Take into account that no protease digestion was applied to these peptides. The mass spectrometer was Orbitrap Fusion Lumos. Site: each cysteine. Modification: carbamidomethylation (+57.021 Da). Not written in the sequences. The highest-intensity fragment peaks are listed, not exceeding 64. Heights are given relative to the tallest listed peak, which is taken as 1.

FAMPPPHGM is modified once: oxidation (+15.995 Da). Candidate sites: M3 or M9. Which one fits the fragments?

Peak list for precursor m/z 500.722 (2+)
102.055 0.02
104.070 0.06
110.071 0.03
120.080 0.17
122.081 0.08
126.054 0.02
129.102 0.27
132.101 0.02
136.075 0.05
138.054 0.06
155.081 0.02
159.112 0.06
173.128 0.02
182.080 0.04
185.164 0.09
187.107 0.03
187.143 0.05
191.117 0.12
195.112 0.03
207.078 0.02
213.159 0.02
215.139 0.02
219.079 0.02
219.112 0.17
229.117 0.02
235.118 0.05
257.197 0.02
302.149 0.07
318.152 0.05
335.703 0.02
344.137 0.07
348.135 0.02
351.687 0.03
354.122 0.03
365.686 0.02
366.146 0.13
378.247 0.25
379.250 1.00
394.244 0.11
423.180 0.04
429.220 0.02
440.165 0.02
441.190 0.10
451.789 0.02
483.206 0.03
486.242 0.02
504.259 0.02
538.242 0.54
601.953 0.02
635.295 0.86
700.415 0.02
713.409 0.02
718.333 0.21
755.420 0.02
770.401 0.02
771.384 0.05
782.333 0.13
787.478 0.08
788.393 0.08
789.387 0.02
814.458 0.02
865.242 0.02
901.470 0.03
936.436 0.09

Modification at M3 explains b3 at 366.146, y5 at 538.242 and y6 at 635.295; modification at M9 does not. The site of modification is M3; the peptide is FAM(+15.99)PPPHGM.

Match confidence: 0.99
Interpreted peaks:
207.078	y2 +GM
344.137	y3 +H
441.190	y4 +P
538.242	y5 +P
635.295	y6 +P
318.152	y6++
782.333	y7 +M(+15.99)
219.112	b2 +FA
366.146	b3 +M(+15.99)
423.180	y4-H2O
718.333	y7-CH4SO
302.149	b3-CH4SO
348.135	b3-H2O
191.117	a2
195.112	internal PP
219.079	internal AM(+15.99)
235.118	internal PH
429.220	internal PPPH
486.242	internal PPPHG
110.071	immonium H
120.080	immonium F